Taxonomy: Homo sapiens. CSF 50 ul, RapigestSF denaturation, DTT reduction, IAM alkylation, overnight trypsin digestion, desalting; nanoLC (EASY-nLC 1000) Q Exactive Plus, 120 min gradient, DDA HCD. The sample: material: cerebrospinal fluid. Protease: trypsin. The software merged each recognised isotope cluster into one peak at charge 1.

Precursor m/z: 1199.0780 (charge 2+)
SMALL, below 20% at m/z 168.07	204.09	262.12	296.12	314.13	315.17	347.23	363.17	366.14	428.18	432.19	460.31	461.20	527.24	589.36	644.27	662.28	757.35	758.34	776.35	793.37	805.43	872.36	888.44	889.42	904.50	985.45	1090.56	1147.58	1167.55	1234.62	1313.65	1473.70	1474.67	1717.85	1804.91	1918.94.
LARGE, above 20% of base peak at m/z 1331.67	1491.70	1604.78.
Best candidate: ETTFNSLLC[Carbamidomethyl]PSGGEVSEELSLK
Certainty: firm, 99%
Modifications: carbamidomethylation on C9; Elemental formula: C102H165N25O39S; Precursor error: -0.1 ppm; Bonds covered: 14 of 21; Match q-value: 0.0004; Order taken from the database: E1-F4, G13-E14, S16-E17, S20-K22
Fragment assignments:
347.23,y3
460.31,y4
589.36,y5
805.43,y7
904.50,y8
1090.56,y10
1147.58,y11
1234.62,y12
1331.67,y13
1491.70,y14
1604.78,y15
1717.85,y16
1804.91,y17
1918.94,y18
793.37,b7
1313.65,y13-H2O
1473.70,y14-H2O
1474.67,y14-NH3
314.13,b3-H2O
461.20,b4-H2O
662.28,b6-H2O
776.35,b7-NH3
888.44,b8-H2O
889.42,b8-NH3
262.12,internal FN
315.17,internal NSL
363.17,internal TFN
428.18,internal PSGGE
527.24,internal PSGGEV